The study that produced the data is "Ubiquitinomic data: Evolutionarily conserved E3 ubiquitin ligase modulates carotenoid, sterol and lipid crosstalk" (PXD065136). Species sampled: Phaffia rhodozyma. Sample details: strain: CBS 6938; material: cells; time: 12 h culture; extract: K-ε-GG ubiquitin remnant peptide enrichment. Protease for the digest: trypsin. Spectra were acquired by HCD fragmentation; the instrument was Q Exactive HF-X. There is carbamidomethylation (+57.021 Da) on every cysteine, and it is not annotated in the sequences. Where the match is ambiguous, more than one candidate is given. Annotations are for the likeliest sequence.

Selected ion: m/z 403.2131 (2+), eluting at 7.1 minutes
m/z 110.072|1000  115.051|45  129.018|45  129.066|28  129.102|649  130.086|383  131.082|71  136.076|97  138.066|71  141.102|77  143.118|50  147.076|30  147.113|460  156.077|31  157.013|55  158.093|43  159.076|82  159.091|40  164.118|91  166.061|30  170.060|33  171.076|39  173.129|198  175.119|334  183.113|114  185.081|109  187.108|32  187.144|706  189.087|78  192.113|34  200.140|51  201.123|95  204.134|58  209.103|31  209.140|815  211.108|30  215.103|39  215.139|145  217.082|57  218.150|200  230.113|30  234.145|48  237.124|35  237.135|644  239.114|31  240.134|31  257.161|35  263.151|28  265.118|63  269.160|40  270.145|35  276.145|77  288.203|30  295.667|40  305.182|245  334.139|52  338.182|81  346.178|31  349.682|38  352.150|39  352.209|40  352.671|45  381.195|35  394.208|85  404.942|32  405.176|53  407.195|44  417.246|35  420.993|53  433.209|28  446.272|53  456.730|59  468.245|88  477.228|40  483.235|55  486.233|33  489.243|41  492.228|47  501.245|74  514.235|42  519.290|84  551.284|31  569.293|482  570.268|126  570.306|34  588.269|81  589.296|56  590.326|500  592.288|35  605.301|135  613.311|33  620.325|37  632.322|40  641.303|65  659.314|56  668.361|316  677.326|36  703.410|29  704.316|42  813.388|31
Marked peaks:
y1 +K	147.113
y2 +A	218.150
y3 +S	305.182
y4 +Y	468.245
y5 +T	569.293
y6 +V	668.361
b2 +HV	237.135
b3 +T	338.182
b4 +Y	501.245
b6 +SA	659.314
y1-18	129.102
y1-17	130.086
y2-18	200.140
y2-17	201.123
y5-18	551.284
y5-18^2+	276.145
b4-18	483.235
b5-18	570.268
b6-18	641.303
a2	209.140
precursor-18^2+	394.208
int(SA-28)	131.082
int(SA)	159.076
int(TY-28)	237.124
int(TY)	265.118
int(TYS-18)	334.139
int(TYS)	352.150
imm H	110.072
imm Y	136.076
Matches:
* HVTYSAK [99%]
Modifications: none
Molecular formula: C36H56N10O11
Precursor error: -1.7 ppm
Intensity explained: 57%
Backbone bonds with an ion: 6 of 6
Species: Phaffia rhodozyma
Precursor neutral mass: 804.412 Da